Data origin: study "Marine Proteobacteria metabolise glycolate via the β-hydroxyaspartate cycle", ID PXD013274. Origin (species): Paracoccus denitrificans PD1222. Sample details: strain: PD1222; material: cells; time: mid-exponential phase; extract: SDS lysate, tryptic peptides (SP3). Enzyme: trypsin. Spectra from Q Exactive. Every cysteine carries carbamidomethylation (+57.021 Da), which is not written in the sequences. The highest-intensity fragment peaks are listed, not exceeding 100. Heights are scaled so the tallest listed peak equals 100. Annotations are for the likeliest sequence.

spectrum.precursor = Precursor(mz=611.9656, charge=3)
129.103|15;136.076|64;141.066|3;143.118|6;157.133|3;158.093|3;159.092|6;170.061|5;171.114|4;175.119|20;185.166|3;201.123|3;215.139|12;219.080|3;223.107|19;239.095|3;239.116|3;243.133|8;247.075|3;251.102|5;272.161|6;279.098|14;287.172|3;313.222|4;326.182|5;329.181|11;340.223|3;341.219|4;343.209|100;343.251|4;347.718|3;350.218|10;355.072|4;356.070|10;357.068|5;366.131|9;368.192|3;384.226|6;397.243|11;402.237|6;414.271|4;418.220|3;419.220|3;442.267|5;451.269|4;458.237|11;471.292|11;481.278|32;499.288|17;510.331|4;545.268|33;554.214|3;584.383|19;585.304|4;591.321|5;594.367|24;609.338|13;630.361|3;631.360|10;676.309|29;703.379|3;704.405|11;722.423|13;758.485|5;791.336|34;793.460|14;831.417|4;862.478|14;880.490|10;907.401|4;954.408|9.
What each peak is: y1 = 175.119 | y3 = 343.209 | y4 = 458.237 | y5 = 545.268 | y6 = 676.309 | y7 = 791.336 | y8 = 954.408 | b3 = 350.218 | b4 = 451.269 | b6 = 609.338 | b7 = 722.423 | b8 = 793.460 | b9 = 880.490 | y1-NH3 = 158.093 | y3-NH3 = 326.182 | b6-H2O = 591.321 | b7-H2O = 704.405 | b9-H2O = 862.478 | a2 = 185.166 | TI internal = 215.139 | MS internal = 219.080 | SY-CO internal = 223.107 | HT internal = 239.116 | DM internal = 247.075 | SY internal = 251.102 | GTI internal = 272.161 | YD internal = 279.098 | SYD internal = 366.131 | imm(Y) = 136.076
Putative IDs:
  LVHTGTIASYDMSDPAR [0.99]
Elemental formula: C78H124N22O27S; Calculated mass: 1832.8727 Da; Error: +1.2 ppm; Matched intensity: 62%; Bond coverage: 12 of 16; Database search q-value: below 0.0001; Measured neutral mass: 1832.875 Da